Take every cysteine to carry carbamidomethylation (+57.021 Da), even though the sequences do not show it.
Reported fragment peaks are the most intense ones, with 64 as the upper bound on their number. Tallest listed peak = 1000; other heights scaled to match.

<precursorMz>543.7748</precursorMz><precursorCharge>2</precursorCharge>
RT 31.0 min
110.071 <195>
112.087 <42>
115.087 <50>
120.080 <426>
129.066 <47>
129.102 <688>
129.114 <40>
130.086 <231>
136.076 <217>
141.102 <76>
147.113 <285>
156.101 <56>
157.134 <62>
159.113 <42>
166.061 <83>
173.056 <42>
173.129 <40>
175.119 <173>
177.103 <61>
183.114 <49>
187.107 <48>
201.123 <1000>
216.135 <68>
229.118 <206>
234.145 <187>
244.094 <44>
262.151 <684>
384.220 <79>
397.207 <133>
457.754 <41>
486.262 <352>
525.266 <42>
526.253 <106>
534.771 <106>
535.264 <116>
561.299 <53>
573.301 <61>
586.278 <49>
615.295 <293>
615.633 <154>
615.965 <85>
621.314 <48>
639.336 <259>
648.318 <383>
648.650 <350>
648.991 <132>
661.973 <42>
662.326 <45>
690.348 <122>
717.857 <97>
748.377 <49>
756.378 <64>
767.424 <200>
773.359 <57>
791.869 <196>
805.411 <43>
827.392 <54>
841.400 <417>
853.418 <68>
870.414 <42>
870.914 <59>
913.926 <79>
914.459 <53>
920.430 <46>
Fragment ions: y1 147.11; y2 234.15; y3 397.21; y4 526.25; y5 639.34; y6 767.42; y6(2+) 384.22; y7(2+) 457.75; y8(2+) 486.26; b2 173.06; b5 561.30; b6 690.35; b7 853.42; y1-H2O 129.10; y1-NH3 130.09; y2-H2O 216.14; parent-H2O(2+) 534.77; parent-NH3(2+) 535.26; imm(F) 120.08; imm(Y) 136.08
Candidate: DGFKLEYSK
Confidence: very high, 99%
Next best: n/a
Chemical formula: C50H75N11O16
Calculated monoisotopic mass: 1085.5393 Da
Cleavages seen: 8 of 8
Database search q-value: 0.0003
Measured neutral mass: 1085.535 Da

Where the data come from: Species listed for the study: Homo sapiens and Mus musculus. Experimental condition: strain: C57BL/6; material: cerebellum; genotype: Sacs knockout; extract: whole tissue lysate (8 M urea); method: Orbitrap Exploris 480. Digested with trypsin. Dissociation method: HCD.